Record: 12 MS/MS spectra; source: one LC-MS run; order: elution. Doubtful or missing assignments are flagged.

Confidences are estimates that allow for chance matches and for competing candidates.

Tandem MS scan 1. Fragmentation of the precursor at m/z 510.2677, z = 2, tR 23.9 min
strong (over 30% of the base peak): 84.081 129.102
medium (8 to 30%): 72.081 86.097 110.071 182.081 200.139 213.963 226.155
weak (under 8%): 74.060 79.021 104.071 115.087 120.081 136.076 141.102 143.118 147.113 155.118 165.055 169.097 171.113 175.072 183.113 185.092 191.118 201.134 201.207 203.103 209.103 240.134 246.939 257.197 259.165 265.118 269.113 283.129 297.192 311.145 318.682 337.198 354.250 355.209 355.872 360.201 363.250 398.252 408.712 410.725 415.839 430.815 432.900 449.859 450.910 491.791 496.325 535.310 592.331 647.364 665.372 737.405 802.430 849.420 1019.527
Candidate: VAARHTTTY
Reliability: confident
Peak identities: 72.08 = immonium V, 74.06 = immonium T, 110.07 = immonium H, 136.08 = immonium Y, 143.12 = a2, 171.11 = b2, 182.08 = y1, 191.12 = b4-NH3++, 265.12 = y2-H2O, 283.13 = y2, 318.68 = b6++, 360.20 = b7-H2O++, 398.25 = b4, 410.73 = b8-H2O++, 535.31 = b5, 737.41 = b7, 849.42 = y7, 1019.53 = p

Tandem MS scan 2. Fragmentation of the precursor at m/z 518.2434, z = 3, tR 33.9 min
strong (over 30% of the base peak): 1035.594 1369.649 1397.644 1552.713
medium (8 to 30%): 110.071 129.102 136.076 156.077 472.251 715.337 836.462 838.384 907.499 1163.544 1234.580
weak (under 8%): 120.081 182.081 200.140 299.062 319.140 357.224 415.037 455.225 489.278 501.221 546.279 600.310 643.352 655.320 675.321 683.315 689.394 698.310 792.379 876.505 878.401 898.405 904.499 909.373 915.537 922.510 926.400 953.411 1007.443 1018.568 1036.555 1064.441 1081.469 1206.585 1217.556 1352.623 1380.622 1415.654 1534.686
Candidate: RSIDQDYERAYH
Reliability: confident
Peak identities: 110.07 = immonium H, 136.08 = immonium Y, 156.08 = y1, 319.14 = y2, 357.22 = b3, 455.23 = b4-NH3, 472.25 = b4, 546.28 = y4, 600.31 = b5, 675.32 = y5, 698.31 = b6-NH3, 715.34 = b6, 838.38 = y6, 878.40 = b7, 953.41 = y7, 1007.44 = b8, 1064.44 = y8-NH3, 1081.47 = y8, 1163.54 = b9, 1206.59 = a10, 1217.56 = b10-NH3, 1234.58 = b10, 1369.65 = a11, 1380.62 = b11-NH3, 1397.64 = b11, 1552.71 = p

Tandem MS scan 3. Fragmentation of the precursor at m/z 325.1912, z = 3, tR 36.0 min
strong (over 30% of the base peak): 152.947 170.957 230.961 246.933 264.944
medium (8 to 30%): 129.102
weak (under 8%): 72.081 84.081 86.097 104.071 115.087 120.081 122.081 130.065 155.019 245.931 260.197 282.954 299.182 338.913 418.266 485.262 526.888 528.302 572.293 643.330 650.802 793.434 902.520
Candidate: AARWASAKL
Reliability: probable
Peak identities: 84.08 = immonium K-NH3, 86.10 = immonium L/I, 115.09 = a2, 260.20 = y2, 299.18 = b3, 418.27 = y4, 485.26 = b4, 643.33 = b6, 902.52 = y8

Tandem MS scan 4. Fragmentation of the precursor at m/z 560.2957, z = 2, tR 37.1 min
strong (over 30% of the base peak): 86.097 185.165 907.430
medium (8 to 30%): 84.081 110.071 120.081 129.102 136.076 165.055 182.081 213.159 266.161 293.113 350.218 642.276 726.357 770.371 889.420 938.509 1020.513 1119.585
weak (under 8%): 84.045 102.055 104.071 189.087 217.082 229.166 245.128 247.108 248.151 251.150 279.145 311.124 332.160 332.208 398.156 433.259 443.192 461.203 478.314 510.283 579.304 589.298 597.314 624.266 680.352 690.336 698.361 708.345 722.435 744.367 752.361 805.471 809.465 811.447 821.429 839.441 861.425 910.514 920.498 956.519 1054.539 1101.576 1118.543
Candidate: VIHKPFSEY
Reliability: confident
Peak identities: 84.05 = immonium E-H2O, 84.08 = immonium K-NH3, 86.10 = immonium L/I, 102.06 = immonium E, 110.07 = immonium H, 120.08 = immonium F, 136.08 = immonium Y, 182.08 = y1, 185.17 = a2, 189.09 = int SE-CO, 213.16 = b2, 217.08 = int SE, 245.13 = int PF, 251.15 = int IH, 266.16 = int HK, 293.11 = y2-H2O, 311.12 = y2, 332.16 = int PFS, 332.21 = b3-H2O, 350.22 = b3, 398.16 = y3, 461.20 = int PFSE, 478.31 = b4, 510.28 = int HKPF, 624.27 = y5-H2O, 642.28 = y5, 722.44 = b6, 752.36 = y6-H2O, 770.37 = y6, 809.47 = b7, 889.42 = y7-H2O, 907.43 = y7, 910.51 = a8, 920.50 = b8-H2O, 938.51 = b8, 1020.51 = y8, 1119.59 = p

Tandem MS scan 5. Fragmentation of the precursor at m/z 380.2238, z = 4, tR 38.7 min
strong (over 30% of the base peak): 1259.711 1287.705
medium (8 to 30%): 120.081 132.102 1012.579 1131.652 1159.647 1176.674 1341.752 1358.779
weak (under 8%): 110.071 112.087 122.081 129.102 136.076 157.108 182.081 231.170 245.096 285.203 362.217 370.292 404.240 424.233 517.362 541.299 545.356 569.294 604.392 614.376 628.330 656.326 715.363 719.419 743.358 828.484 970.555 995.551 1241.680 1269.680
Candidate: RKLFSSHRFQVI
Reliability: confident
Peak identities: 110.07 = immonium H, 112.09 = immonium R-NH3, 120.08 = immonium F, 132.10 = y1, 231.17 = y2, 285.20 = b2, 370.29 = a3, 517.36 = a4, 545.36 = b4, 569.29 = int HRFQ, 614.38 = b5-H2O, 719.42 = b6, 995.55 = b8-NH3, 1012.58 = b8, 1131.65 = a9, 1159.65 = b9, 1259.71 = a10, 1287.71 = b10

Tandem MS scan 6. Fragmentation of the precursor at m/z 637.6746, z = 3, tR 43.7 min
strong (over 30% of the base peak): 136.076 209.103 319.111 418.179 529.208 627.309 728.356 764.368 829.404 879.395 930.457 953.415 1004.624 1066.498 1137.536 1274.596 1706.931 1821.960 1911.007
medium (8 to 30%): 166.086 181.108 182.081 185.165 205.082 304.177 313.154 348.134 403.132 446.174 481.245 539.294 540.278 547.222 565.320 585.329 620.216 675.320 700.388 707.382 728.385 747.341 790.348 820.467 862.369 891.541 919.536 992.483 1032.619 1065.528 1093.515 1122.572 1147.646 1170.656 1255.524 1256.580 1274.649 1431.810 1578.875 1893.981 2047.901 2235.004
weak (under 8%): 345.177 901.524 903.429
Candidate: LVRKTSSFLDQRFQDA
Reliability: probable
Peak identities: 185.17 = a2, 205.08 = y2, 565.32 = b10-H2O++, 747.34 = y6-NH3, 764.37 = y6, 862.37 = y7-NH3, 879.40 = y7, 891.54 = a8, 901.52 = b8-H2O, 919.54 = b8, 992.48 = y8, 1004.62 = a9, 1032.62 = b9, 1147.65 = b10, 1431.81 = b12, 1578.88 = b13, 1706.93 = b14, 1821.96 = b15, 1911.01 = p

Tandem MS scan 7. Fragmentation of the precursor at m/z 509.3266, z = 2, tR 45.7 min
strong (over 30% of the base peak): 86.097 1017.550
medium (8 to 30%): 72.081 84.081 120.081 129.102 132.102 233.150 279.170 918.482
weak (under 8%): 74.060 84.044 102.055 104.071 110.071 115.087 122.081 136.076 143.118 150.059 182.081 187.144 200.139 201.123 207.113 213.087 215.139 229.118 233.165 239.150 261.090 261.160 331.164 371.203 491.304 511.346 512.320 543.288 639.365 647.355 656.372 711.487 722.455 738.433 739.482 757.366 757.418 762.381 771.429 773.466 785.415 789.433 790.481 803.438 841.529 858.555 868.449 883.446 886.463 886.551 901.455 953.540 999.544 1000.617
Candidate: KVKNVGIFL
Reliability: probable
Peak identities: 72.08 = immonium V, 84.08 = immonium K-NH3, 86.10 = immonium L/I, 120.08 = immonium F, 132.10 = y1, 261.16 = y2-H2O, 279.17 = y2, 711.49 = a7, 722.46 = b7-NH3, 739.48 = b7, 790.48 = y7, 858.56 = a8, 886.55 = b8

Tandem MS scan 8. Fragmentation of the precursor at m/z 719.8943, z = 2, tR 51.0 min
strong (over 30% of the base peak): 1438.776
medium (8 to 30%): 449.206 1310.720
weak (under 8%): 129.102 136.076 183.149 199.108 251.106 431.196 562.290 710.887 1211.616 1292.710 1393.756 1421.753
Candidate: PLSYTRFSLARQ
Reliability: possible
Peak identities: 136.08 = immonium Y, 183.15 = a2, 562.29 = b5, 710.89 = p-H2O++, 1211.62 = y10-NH3, 1292.71 = b11, 1438.78 = p

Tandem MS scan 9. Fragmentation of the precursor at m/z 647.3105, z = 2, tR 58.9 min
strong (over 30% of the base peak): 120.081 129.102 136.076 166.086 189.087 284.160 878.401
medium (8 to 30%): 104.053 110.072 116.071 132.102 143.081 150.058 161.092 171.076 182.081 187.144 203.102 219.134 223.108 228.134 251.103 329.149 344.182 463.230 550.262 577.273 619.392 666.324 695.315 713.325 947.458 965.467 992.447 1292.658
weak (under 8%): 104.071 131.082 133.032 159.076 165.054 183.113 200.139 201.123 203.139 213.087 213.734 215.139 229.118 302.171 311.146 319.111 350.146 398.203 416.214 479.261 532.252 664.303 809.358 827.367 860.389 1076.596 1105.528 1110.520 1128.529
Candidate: STINPDHLSYF
Reliability: confident
Peak identities: 110.07 = immonium H, 120.08 = immonium F, 136.08 = immonium Y, 161.09 = a2, 166.09 = y1, 171.08 = b2-H2O, 183.11 = int LS-H2O, 187.14 = int TI-CO, 189.09 = b2, 200.14 = int IN-CO, 201.12 = int LS, 213.09 = int PD, 215.14 = int TI, 223.11 = int SY-CO, 228.13 = int IN, 251.10 = int SY, 284.16 = b3-H2O, 302.17 = b3, 329.15 = y2, 350.15 = int PDH, 398.20 = b4-H2O, 416.21 = b4, 463.23 = int PDHL, 550.26 = int PDHLS, 666.32 = y5, 713.33 = int PDHLSY, 860.39 = y7-H2O, 878.40 = y7, 947.46 = b9-H2O, 965.47 = b9, 992.45 = y8, 1105.53 = y9, 1110.52 = b10-H2O, 1128.53 = b10

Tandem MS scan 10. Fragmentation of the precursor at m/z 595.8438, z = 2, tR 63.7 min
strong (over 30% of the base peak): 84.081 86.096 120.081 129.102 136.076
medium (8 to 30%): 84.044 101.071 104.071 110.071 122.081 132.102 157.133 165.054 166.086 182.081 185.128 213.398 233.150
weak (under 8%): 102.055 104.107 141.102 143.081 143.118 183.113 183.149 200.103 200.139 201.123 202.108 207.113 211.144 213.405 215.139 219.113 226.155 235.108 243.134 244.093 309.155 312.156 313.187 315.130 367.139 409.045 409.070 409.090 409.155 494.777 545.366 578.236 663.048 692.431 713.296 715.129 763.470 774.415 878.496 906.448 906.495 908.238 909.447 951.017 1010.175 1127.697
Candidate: LAQDAFKIATL
Reliability: confident
Peak identities: 84.04 = immonium Q-NH3, 84.08 = immonium K-NH3, 86.10 = immonium L/I, 101.07 = immonium Q, 120.08 = immonium F, 132.10 = y1, 157.13 = a2, 185.13 = b2, 215.14 = y2-H2O, 233.15 = y2, 313.19 = b3, 315.13 = int AQD, 494.78 = y9-H2O++, 545.37 = y5, 692.43 = y6, 763.47 = y7, 774.42 = b7, 878.50 = y8

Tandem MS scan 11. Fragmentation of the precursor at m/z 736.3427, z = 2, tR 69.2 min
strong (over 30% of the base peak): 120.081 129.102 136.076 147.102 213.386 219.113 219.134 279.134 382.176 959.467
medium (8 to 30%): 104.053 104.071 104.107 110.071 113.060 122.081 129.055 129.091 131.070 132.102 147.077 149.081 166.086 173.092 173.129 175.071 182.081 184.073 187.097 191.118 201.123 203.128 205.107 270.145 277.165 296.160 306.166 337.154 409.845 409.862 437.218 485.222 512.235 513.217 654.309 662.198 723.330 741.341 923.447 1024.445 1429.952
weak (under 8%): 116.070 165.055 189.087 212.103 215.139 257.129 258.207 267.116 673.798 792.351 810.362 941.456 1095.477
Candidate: FAYMPPTSEAASSL
Reliability: confident
Peak identities: 104.05 = immonium M, 120.08 = immonium F, 132.10 = y1, 136.08 = immonium Y, 147.08 = int SS-CO, 175.07 = int SS, 189.09 = int TS, 191.12 = a2, 201.12 = y2-H2O, 219.11 = b2, 219.13 = y2, 296.16 = int PPT, 306.17 = y3, 382.18 = b3, 485.22 = a4, 512.24 = int PPTSE, 513.22 = b4, 941.46 = y10-H2O, 959.47 = y10, 1024.45 = b9, 1095.48 = b10

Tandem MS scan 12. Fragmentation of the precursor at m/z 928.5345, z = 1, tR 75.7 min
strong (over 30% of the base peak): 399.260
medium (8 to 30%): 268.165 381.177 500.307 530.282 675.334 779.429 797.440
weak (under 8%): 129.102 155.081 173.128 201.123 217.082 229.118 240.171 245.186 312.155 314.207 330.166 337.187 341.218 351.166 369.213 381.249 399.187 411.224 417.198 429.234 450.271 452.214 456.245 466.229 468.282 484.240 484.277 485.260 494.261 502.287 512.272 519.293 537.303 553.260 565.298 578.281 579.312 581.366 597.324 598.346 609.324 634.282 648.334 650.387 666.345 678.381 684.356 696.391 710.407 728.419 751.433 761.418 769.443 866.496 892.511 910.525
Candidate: SIIDTPGIL
Reliability: confident
Peak identities: 155.08 = int PG, 173.13 = a2, 201.12 = b2, 217.08 = int DT, 229.12 = int ID, 245.19 = y2, 268.17 = int PGI, 312.16 = int IDT-H2O, 314.21 = b3, 330.17 = int IDT, 369.21 = int TPGI, 381.25 = y4-H2O, 399.26 = y4, 411.22 = b4-H2O, 429.23 = b4, 500.31 = y5, 502.29 = a5, 512.27 = b5-H2O, 530.28 = b5, 597.32 = y6-H2O, 609.32 = b6-H2O, 666.35 = b7-H2O, 684.36 = b7, 710.41 = y7-H2O, 728.42 = y7, 769.44 = a8, 779.43 = b8-H2O, 797.44 = b8, 910.53 = p-H2O

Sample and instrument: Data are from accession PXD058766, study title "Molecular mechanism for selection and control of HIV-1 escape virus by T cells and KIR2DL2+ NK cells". Species in the dataset: Homo sapiens and Human immunodeficiency virus 1. HLA class I-peptide complexes immunoprecipitated with W6/32 from infected cells, acid-eluted, RP-HPLC pre-fractionated into odd/even pools; nanoLC C18 60 min gradient, Q Exactive HF-X DDA, HCD. Experimental condition: strain: CD4.221-C*12:02; material: B lymphoblastoid cells; treatment: HIV-1 NL4-3 PolV472A infection; genotype: virus Pol V472A mutant; time: 3 days post infection; extract: HLA class I peptides (W6/32 immunoprecipitation); fraction: odd fraction pool. Protease digestion: not performed.